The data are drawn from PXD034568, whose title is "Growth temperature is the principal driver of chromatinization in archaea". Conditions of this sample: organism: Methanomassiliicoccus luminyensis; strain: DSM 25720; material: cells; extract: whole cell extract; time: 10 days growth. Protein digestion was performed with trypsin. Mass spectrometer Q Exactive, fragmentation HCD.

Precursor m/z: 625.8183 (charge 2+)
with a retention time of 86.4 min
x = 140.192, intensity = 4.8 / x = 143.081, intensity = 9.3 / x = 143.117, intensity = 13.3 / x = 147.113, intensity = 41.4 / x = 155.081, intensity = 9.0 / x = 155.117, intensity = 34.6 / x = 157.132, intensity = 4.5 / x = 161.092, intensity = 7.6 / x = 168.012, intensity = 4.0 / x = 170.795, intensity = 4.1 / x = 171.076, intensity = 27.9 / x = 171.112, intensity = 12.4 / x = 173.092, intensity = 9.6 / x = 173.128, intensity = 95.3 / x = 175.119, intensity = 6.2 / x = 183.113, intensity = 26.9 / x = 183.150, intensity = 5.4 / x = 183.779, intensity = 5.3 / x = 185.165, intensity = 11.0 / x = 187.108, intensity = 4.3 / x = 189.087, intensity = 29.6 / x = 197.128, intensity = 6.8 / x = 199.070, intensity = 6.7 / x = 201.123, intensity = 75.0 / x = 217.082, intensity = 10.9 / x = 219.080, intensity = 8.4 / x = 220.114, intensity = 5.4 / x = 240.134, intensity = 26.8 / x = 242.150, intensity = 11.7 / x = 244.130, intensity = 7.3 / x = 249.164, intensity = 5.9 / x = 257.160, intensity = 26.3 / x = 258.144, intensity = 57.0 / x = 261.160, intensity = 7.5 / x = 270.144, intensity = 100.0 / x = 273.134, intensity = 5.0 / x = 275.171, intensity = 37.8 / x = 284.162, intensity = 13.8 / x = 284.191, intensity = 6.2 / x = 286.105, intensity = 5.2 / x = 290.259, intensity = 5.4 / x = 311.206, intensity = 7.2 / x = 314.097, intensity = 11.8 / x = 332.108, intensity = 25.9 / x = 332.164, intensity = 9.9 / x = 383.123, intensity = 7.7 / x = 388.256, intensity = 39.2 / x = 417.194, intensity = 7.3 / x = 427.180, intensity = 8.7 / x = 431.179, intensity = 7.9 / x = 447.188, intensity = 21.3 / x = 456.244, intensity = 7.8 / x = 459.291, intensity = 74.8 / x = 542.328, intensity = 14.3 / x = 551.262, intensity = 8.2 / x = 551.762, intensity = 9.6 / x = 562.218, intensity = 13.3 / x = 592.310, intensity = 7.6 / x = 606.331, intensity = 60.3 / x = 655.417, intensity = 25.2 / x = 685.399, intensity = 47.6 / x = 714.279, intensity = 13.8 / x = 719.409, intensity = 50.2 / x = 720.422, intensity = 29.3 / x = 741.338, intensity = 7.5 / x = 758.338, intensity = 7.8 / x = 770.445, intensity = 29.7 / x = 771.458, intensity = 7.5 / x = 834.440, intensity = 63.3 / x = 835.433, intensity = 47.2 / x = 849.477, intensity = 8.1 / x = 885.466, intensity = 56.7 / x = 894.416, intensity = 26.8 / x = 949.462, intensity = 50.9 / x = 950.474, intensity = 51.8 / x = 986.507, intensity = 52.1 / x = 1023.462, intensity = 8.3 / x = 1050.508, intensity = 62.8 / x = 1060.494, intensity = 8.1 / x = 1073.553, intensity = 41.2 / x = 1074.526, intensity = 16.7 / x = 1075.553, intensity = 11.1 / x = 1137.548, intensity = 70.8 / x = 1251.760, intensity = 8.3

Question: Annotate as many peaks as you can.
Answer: 147.11 [y1+], 161.09 [int ST-CO], 171.08 [int ST-H2O], 173.13 [a2+], 183.11 [b2-H2O+], 189.09 [int ST], 199.07 [int TD-H2O], 201.12 [b2+], 217.08 [int TD], 219.08 [int M[Oxidation]A], 242.15 [int LQ], 257.16 [y2-H2O+], 258.14 [y2-NH3+], 275.17 [y2+], 284.16 [b3-H2O+], 314.10 [int TDD-H2O], 332.11 [int TDD], 332.16 [int LM[Oxidation]A], 388.26 [y3+], 417.19 [b4+], 447.19 [int DLM[Oxidation]A], 459.29 [y4+], 542.33 [y5-CH4SO+], 606.33 [y5+], 655.42 [y6-CH4SO+], 719.41 [y6+], 834.44 [y7+], 885.47 [y8-CH4SO+], 949.46 [y8+], 986.51 [y9-CH4SO+], 1050.51 [y9+], 1137.55 [y10+]

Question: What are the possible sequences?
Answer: LSTDDLM[Oxidation]ALQK
Confidence: 0.99
Other contenders: none close

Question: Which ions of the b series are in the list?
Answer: b2 and b4.

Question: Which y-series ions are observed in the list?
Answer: y1, y2, y3, y4, y5, y6, y7, y8, y9 and y10.

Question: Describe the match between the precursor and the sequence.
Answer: Against the calculated m/z of 625.8185, the error is -0.3 ppm.

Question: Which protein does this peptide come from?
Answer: Putative phosphoserine phosphatase (MMINT_10960, R9T618, Methanomassiliicoccus intestinalis), residues 276 to 286; it is shared, with other genes numbering 1.